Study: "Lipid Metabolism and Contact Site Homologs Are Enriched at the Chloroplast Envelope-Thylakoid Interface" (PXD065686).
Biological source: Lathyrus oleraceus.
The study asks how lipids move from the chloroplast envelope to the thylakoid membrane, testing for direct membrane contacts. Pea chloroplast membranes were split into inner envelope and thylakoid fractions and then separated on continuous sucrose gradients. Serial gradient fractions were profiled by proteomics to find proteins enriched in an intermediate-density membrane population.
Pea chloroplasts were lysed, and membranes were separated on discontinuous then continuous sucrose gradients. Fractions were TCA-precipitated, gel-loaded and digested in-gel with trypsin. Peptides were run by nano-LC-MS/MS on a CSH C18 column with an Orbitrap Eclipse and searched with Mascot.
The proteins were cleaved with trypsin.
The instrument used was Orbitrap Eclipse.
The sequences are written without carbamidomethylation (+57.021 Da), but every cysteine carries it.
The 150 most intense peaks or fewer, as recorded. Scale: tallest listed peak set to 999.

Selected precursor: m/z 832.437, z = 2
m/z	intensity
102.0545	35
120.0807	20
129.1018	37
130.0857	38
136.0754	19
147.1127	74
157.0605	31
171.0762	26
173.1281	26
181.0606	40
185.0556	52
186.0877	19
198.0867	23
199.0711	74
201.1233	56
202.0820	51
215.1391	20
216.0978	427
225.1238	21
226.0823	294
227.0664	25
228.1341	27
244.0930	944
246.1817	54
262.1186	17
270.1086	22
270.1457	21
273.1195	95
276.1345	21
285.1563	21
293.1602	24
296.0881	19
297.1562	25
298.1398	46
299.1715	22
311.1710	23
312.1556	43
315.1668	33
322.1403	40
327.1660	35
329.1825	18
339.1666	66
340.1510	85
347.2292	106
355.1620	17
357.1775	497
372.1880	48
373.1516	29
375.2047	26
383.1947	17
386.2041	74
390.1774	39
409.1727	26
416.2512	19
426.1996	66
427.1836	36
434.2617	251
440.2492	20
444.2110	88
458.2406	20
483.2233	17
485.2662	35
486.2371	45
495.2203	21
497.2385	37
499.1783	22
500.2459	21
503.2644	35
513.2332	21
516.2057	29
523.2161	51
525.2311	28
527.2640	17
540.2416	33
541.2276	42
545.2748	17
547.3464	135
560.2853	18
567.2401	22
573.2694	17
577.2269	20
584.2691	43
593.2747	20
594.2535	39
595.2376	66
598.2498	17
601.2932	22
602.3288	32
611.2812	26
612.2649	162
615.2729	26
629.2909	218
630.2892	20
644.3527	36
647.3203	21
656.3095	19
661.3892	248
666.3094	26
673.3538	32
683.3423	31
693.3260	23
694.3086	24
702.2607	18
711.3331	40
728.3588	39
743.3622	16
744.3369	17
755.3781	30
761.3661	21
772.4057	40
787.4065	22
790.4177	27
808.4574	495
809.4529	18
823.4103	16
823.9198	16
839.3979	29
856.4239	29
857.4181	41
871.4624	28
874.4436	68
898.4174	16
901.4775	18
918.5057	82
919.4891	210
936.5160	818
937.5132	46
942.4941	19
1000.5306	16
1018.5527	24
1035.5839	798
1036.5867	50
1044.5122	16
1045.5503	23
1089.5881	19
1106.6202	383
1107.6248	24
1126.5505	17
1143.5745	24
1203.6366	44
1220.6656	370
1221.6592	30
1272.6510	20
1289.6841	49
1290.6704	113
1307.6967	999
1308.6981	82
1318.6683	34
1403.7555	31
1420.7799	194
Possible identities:
1. NEISNAVQFNLSTVK (prob. 99%)
PTMs: none
Share of listed intensity explained: 82%
Bonds covered: 13 of 14
Protein match: Protein TRIGALACTOSYLDIACYLGLYCEROL 4, chloroplastic (KIW84_046252, A0A9D5AVA2)
Precursor neutral mass: 1662.859 Da
Matched peaks: y(12) 1307.6967 | b(2) 244.0930 | y(8) 936.5160 | y(9) 1035.5839 | b(3) 357.1775 | y(7) 808.4574 | a(2) 216.0978 | y(10) 1106.6202 | y(11) 1220.6656 | b(2)-H2O 226.0823 | y(4) 434.2617 | y(6) 661.3892 | b(6) 629.2909 | y(8)-NH3 919.4891 | y(13) 1420.7799 | b(6)-NH3 612.2649 | y(5) 547.3464 | y(12)-NH3 1290.6704 | y(3) 347.2292 | internal SNA 273.1195 | b(4) 444.2110 | b(3)-NH3 340.1510 | y(12) 13C 1308.6981 | y(8)-H2O 918.5057 | y(1) 147.1127 | internal ISNA 386.2041 | b(3)-H2O 339.1666 | b(4)-H2O 426.1996 | internal IS 201.1233 | y(2) 246.1817 | internal SN 202.0820 | y(9) 13C 1036.5867 | y(12)-H2O 1289.6841 | internal SNAV 372.1880 | y(8) 13C 937.5132 | y(11)-NH3 1203.6366 | b(5)-NH3 541.2276 | b(7)-NH3 711.3331 | internal QFN 390.1774 | b(7) 728.3588 | y(1)-NH3 130.0857 | y(1)-H2O 129.1018 | b(4)-NH3 427.1836 | imm. E 102.0545 | internal QFNL 503.2644 | internal ISN 315.1668 | b(5)-H2O 540.2416 | y(11)-NH3++ 602.3288 | y(13)-NH3 1403.7555 | y(11) 13C 1221.6592 | b(8)-NH3 839.3979 | b(8) 856.4239 | internal VQ 228.1341 | internal VQF 375.2047 | b(6)-H2O 611.2812 | internal IS-CO 173.1281 | internal ISN-H2O 297.1562 | b(2)-NH3 227.0664 | y(10) 13C 1107.6248 | y(9)-NH3 1018.5527 | internal AVQ 299.1715 | a(6) 601.2932 | internal QF 276.1345 | internal NAV 285.1563 | b(6) 13C 630.2892 | imm. F 120.0807 | y(4)-H2O 416.2512 | y(10)-NH3 1089.5881 | internal NA 186.0877 | a(3) 329.1825 | internal FN 262.1186